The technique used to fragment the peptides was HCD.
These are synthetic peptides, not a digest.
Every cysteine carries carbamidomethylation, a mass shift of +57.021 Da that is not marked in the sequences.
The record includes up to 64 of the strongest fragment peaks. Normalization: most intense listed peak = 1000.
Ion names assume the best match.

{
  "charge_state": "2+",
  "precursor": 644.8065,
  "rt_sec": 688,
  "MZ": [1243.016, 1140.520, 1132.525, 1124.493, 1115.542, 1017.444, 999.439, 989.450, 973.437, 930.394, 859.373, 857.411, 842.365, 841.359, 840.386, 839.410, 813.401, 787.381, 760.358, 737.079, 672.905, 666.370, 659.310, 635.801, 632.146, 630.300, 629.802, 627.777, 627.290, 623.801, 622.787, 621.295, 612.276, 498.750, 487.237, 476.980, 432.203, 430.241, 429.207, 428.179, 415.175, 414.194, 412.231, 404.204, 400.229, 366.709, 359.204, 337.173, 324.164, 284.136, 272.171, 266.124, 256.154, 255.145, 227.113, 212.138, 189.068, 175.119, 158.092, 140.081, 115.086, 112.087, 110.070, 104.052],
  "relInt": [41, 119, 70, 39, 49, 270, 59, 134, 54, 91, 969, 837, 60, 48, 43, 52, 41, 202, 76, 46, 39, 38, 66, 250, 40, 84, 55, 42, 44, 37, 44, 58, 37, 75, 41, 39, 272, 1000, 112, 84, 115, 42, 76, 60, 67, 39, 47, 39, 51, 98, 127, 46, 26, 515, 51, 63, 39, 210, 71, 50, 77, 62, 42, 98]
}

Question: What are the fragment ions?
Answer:
104.052,M immonium
112.087,R-NH3 immonium
158.092,y1-NH3
175.119,y1
189.068,b2
255.145,y2-NH3
272.171,y2
359.204,y3
404.204,a4
412.231,y4-H2O
414.194,b4-H2O
415.175,b4-NH3
428.179,int PTND
429.207,y8++
430.241,y4
432.203,b4
498.750,y9-NH3++
630.300,b6
635.801,precursor-H2O++
659.310,y6
760.358,y7
839.410,y8-H2O
840.386,y8-NH3
841.359,b8-H2O
857.411,y8
859.373,b8
930.394,b9
989.450,a10
999.439,b10-H2O
1017.444,b10
1140.520,y11-NH3

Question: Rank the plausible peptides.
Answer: MGSRPTNDASPR [confident, 99%]

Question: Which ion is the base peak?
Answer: For m/z 430.241, the assignment is y4: the last 4 residues (ASPR), charge 1+.